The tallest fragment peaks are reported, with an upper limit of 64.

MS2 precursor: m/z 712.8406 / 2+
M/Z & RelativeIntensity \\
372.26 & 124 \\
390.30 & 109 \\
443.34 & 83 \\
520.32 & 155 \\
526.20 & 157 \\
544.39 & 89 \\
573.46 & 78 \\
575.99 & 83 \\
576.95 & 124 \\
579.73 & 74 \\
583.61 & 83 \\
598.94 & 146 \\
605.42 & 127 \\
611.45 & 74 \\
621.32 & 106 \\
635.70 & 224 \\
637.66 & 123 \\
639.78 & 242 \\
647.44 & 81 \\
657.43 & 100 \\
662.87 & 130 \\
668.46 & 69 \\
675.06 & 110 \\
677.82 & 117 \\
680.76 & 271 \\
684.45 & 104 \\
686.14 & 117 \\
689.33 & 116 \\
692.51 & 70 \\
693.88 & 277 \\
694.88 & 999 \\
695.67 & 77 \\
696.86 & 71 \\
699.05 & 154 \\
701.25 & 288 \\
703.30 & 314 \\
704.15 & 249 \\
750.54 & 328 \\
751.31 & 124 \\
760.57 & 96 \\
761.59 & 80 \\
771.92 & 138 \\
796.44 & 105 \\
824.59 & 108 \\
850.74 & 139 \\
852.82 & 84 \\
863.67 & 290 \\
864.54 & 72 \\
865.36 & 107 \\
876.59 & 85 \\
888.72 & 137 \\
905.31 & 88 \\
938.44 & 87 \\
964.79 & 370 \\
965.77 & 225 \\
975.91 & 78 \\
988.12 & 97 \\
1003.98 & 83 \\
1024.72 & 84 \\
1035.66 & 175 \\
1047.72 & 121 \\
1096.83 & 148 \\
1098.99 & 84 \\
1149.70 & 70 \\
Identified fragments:
| m/z | ion |
|---|---|
| 520.32 | y4 |
| 635.70 | y5 +D |
| 750.54 | y6 +D |
| 863.67 | y7 +L |
| 964.79 | y8 +T |
| 1035.66 | y9 +A |
| 390.30 | b3 +EM[+15.9949]L |
| 1149.70 | b10 |
| 372.26 | b3-H2O |
| 443.34 | b4-H2O |
| 544.39 | b5-H2O |
| 657.43 | b6-H2O |
| 864.54 | y7 13C |
| 965.77 | y8 13C |
Rank 1: EM[+15.9949]LATLDDPFTR (99%)
Chemical formula: C61H97N15O22S
Calculated monoisotopic mass: 1423.6653 Da
Error: +0.9 ppm
Cleavages seen: 7 of 11
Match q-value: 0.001
Residues whose order the peaks leave open: E1-L3, P9-F10, T11-R12

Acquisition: The sample was prepared from Selaginella moellendorffii. Experimental condition: run type: fraction series; material: green tissue; extract: native protein extract, size exclusion chromatography; fraction: SEC fraction 40. Protein cleavage by trypsin. Tandem mass spectra were obtained on Orbitrap Fusion Lumos. The fragment scans are low resolution (about ±0.5 m/z).